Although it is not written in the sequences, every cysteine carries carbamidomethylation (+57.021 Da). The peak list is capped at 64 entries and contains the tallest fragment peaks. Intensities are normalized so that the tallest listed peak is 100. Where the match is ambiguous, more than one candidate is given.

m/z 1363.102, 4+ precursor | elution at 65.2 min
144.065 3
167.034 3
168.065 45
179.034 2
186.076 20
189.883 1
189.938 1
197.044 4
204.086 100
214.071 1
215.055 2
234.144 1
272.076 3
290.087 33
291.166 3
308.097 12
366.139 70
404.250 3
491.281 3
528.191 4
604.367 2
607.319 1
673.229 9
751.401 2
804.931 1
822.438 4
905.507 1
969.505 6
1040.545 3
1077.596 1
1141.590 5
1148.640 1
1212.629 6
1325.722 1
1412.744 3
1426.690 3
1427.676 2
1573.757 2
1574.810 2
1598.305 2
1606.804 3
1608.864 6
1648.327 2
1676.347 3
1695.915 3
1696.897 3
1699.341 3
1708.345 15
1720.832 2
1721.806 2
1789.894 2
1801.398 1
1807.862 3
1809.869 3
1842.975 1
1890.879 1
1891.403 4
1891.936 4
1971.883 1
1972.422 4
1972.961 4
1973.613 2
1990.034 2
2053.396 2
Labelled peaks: 234.144 = y2; 291.166 = y3; 404.250 = y4; 491.281 = y5; 604.367 = y6; 751.401 = y7; 822.438 = y8; 969.505 = y9; 1040.545 = y10; 1141.590 = y11; 1212.629 = y12; 1325.722 = y13; 1412.744 = y14; 1608.864 = y16; 804.931 = y16²⁺; 1842.975 = y18; 1990.034 = y19; 607.319 = b5; 905.507 = y9-CH4SO; 1077.596 = y11-CH4SO; 144.065 = HexNAc fragment; 168.065 = HexNAc-2H2O; 186.076 = HexNAc-H2O; 204.086 = HexNAc; 290.087 = NeuGc-H2O; 308.097 = NeuGc; 366.139 = HexHexNAc; 528.191 = Hex2HexNAc; 1606.804 = Y0²⁺; 1708.345 = Y1²⁺
Candidates:
1. ELVHQSN[Glycan:HexNAc4Hex5NeuGc2]TSNIFFSPVSIATAFAM[Oxidation]LSLGSK | fairly confident
PTMs: an N-glycan of composition HexNAc4Hex5NeuGc2 on N7 and oxidation on M24 | Molecular formula: C228H362N42O108S | Calculated mass: 5448.3846 Da | Bond coverage: 17 of 29 | Residues whose order the peaks leave open: E1-Q5, S6-I11, F13-S14, P15-V16, S29-K30

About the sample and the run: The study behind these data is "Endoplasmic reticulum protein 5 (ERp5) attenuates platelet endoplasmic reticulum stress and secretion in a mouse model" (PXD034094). The sample comes from Mus musculus. Recorded for this sample: genotype: wild type; material: platelet releasate; treatment: thrombin 0.5 U/ml; time: 5 min; sex: male. Enzyme used for proteolysis: trypsin. Precursors were fragmented using HCD; instrument: Q Exactive HF.